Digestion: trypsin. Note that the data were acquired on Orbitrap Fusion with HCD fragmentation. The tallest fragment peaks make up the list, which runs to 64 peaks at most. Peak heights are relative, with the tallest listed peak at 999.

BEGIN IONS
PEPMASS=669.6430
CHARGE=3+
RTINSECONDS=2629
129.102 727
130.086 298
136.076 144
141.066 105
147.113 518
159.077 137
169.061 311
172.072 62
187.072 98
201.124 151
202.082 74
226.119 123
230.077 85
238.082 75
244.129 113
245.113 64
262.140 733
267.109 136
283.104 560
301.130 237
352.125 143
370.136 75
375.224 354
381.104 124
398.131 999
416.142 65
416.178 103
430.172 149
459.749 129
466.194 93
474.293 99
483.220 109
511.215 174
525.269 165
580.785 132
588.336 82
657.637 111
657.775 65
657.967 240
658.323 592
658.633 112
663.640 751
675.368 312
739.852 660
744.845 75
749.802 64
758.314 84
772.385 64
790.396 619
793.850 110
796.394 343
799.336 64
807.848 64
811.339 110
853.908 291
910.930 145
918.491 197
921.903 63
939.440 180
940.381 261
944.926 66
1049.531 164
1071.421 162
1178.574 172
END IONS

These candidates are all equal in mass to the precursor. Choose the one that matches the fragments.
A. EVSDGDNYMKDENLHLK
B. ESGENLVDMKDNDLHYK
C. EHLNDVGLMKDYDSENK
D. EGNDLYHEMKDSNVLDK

D: EGNDLYHEMKDSNVLDK. The counts of b and y ions that match are 2 for A, 2 for B, 3 for C and 20 for D.

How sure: near certain
What each peak is: 129.102 y1-H2O | 130.086 y1-NH3 | 136.076 imm. Y | 147.113 y1 | 159.077 a2 | 169.061 b2-H2O | 172.072 internal GN | 187.072 b2 | 202.082 internal SN | 230.077 internal ND | 244.129 y2-H2O | 245.113 y2-NH3 | 262.140 y2 | 267.109 internal HE | 283.104 b3-H2O | 301.130 internal YH | 375.224 y3 | 398.131 b4-H2O | 416.142 b4 | 416.178 internal DSNV | 430.172 internal YHE | 459.749 y8++ | 474.293 y4 | 511.215 b5-H2O | 525.269 y9++ | 580.785 y10-H2O++ | 588.336 y5 | 657.775 b11-H2O++ | 658.323 y11++ | 663.640 precursor-H2O+++ | 675.368 y6 | 739.852 y12++ | 758.314 b13-H2O++ | 772.385 y7-H2O | 790.396 y7 | 796.394 y13++ | 807.848 b14-H2O++ | 811.339 b7-H2O | 853.908 y14++ | 910.930 y15++ | 918.491 y8 | 921.903 b16-H2O++ | 939.440 y16++ | 940.381 b8-H2O | 1049.531 y9 | 1071.421 b9-H2O | 1178.574 y10